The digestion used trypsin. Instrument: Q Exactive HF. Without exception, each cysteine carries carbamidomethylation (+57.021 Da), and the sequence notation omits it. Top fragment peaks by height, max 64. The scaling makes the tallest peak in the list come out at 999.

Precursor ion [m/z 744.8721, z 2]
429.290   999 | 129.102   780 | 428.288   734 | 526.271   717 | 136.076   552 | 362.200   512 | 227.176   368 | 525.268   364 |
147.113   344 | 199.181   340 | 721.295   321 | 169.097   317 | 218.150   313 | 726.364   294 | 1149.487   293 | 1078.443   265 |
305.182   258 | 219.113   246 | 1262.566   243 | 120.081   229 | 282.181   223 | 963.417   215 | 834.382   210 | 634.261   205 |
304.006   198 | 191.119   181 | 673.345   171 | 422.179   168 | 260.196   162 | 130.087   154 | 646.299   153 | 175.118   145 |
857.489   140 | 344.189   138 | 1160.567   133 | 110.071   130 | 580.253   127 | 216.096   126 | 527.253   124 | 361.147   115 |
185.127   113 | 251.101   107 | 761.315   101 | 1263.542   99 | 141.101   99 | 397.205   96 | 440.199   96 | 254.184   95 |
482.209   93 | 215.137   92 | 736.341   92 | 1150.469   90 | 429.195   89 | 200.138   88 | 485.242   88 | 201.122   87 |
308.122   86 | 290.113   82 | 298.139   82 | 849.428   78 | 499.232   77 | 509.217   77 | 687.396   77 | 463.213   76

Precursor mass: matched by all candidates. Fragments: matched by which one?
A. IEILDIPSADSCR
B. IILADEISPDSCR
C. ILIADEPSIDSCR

(B)
b and y ions matched to peaks: 2 for A, 12 for B and 9 for C.

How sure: 99%
Ions assigned:
175.118: y1
422.179: y3
634.261: y5
721.295: y6
361.147: y6^2+
834.382: y7
963.417: y8
482.209: y8^2+
1078.443: y9
1149.487: y10
1262.566: y11
227.176: b2
199.181: a2
429.195: internal LADE